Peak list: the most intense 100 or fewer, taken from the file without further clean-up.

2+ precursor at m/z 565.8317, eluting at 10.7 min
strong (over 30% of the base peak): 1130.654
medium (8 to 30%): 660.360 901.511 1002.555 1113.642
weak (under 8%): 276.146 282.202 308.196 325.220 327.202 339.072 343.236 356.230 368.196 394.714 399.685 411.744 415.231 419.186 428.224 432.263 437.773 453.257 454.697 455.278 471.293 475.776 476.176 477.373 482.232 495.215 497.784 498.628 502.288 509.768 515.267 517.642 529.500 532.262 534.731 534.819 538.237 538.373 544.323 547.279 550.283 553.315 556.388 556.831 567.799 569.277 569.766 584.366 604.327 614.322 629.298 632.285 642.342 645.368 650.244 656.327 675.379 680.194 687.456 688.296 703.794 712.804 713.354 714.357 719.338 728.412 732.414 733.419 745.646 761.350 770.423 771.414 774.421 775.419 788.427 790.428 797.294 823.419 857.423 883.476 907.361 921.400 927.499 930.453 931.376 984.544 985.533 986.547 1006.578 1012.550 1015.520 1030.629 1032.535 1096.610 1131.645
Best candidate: KTLGAIDREK (0.99)
Molecular formula: C48H87N15O16 | Mass error: +2.9 ppm | Share of listed intensity explained: 69% | Bonds covered: 7 of 9 | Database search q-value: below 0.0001 | Taxon: Flavobacterium johnsoniae | Precursor neutral mass: 1129.649 Da
Labelled peaks:
m/z 325.220: b(3)-H2O
m/z 343.236: b(3)
m/z 394.714: y(7)++
m/z 415.231: y(3)-NH3
m/z 432.263: y(3)
m/z 471.293: b(5)
m/z 547.279: y(4)
m/z 556.831: prec-H2O++
m/z 584.366: b(6)
m/z 660.360: y(5)
m/z 770.423: y(7)-H2O
m/z 788.427: y(7)
m/z 901.511: y(8)
m/z 984.544: b(9)
m/z 985.533: y(9)-NH3
m/z 1002.555: y(9)
m/z 1130.654: prec

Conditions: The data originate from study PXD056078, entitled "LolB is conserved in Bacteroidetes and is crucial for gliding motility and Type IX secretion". The material is from Flavobacterium johnsoniae. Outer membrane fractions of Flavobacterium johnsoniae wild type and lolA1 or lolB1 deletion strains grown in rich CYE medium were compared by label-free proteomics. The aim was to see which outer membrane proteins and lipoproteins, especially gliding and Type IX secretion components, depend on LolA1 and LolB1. Digestion enzyme: trypsin. Instrument: timsTOF Pro.